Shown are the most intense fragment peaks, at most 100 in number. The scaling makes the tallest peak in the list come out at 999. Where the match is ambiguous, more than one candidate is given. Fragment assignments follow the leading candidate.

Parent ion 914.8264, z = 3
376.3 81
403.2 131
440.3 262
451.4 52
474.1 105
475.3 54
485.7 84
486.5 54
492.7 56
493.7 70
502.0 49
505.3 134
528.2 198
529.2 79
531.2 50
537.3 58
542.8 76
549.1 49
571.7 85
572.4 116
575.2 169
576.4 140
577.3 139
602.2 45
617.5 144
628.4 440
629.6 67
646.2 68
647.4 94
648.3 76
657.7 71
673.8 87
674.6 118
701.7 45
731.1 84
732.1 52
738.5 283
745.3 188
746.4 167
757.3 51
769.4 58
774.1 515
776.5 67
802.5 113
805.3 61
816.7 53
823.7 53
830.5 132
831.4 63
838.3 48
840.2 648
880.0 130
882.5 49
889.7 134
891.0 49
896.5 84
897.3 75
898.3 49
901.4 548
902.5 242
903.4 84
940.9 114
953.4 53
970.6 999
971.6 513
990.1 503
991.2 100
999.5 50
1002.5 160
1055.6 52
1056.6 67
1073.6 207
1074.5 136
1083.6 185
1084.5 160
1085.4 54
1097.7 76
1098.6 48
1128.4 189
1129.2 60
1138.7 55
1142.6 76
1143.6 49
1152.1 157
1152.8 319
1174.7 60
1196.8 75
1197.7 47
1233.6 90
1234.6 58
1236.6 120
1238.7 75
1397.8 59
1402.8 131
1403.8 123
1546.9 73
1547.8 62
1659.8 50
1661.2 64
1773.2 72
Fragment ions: 440.3: y4, 577.3: y5 +H, 745.3: y7 +PA, 970.6: y10 +GPA, 485.7: y10++, 1083.6: y11 +L, 602.2: b3 +[TMT6plex]-VC[Carbamidomethyl]I, 802.5: b5 +EA, 901.4: b6 +V, 1002.5: b7 +T, 1073.6: b8 +A, 1233.6: b9 +C[Carbamidomethyl], 617.5: b9++, 738.5: b11++ +LE, 1546.9: b12 +A, 774.1: b12++, 1659.8: b13 +L, 830.5: b13++, 999.5: b17++, 1152.1: b20++ +PAH, 1236.6: b22++ +PA, 896.5: y9-NH3, 1055.6: b8-H2O, 902.5: b6 isotope, 971.6: y10 isotope, 1074.5: b8 isotope, 1084.5: y11 isotope, 1234.6: b9 isotope, 1547.8: b12 isotope
Rank 1: [TMT6plex]-VC[Carbamidomethyl]IEAVTAC[Carbamidomethyl]LEALLGPAPAHPAPR 99%
Modified residues: a TMT 6/10/11-plex tag on the N-terminus, carbamidomethylation on C2 and carbamidomethylation on C9
Elemental formula: C118[13C]4H201N32[15N]O34S2
Theoretical neutral mass: 2741.4560 Da
Error: +0.5 ppm
Intensity explained: 44%
Backbone bonds with an ion: 14 of 23
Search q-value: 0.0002

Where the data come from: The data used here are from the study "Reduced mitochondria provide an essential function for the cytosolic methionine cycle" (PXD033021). Sample organism: Paratrimastix pyriformis. Recorded for this sample: material: cells; tmt channels: differential centrifugation subcellular fractions (LOPIT). Cleavage enzyme: trypsin. Run on Orbitrap Fusion, fragmented with CID. Fragment m/z values are accurate only to about 0.5.